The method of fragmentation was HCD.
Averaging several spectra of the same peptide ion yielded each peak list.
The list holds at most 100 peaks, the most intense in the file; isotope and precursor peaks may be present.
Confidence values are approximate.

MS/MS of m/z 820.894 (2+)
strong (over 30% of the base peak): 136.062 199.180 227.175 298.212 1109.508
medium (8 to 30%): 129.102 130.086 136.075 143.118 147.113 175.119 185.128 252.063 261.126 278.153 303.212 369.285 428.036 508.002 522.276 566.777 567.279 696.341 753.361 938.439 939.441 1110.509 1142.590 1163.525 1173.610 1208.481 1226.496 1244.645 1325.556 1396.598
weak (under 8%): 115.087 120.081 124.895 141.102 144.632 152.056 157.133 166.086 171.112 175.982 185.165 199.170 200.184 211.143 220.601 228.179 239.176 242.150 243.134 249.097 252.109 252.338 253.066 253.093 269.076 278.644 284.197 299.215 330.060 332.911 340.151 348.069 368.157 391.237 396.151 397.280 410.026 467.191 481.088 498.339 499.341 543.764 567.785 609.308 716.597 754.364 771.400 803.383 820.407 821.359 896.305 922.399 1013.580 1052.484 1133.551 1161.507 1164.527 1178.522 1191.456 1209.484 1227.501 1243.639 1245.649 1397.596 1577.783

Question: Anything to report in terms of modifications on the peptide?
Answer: Yes, record dioxidation on C5.

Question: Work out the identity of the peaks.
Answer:
* 147.113 = y1 +K
* 278.153 = y2 +M
* 391.237 = y3 +I
* 522.276 = y4 +M
* 609.308 = y5 +S
* 696.341 = y6 +S
* 753.361 = y7 +G
* 938.439 = y9 +GQ
* 1052.484 = y10 +N
* 1109.508 = y11 +G
* 227.175 = b2 +IL
* 298.212 = b3 +A
* 397.280 = b4 +V
* 129.102 = y1-H2O
* 130.086 = y1-NH3
* 261.126 = y2-NH3
* 1226.496 = y12-H2O
* 1325.556 = y13-H2O
* 1396.598 = y14-H2O
* 199.180 = a2
* 369.285 = a4
* 143.118 = int(AV-CO)
* 157.133 = int(LA-CO)
* 171.112 = int(AV)
* 185.128 = int(LA)
* 284.197 = int(LAV)
* 200.184 = a2 iso1
* 228.179 = b2 iso1
* 299.215 = b3 iso1
* 754.364 = y7 iso1
* 939.441 = y9 iso1
* 1110.509 = y11 iso1
* 1227.501 = y12-H2O iso1
* 1397.596 = y14-H2O iso1

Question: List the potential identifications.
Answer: ILAVC[Dioxidation]GNGQGSSMIMK (0.99)

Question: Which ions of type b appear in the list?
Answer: b2, b3 and b4.

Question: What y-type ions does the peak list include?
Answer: y1, y2, y3, y4, y5, y6, y7, y9, y10 and y11.

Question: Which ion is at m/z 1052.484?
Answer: At m/z 1052.484 the ion is y10, which denotes the last 10 residues (NGQGSSMIMK), charge 1+.

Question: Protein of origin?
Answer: Ascorbate-specific PTS system EIIB component (ulaB, P69822), residues 5 to 20.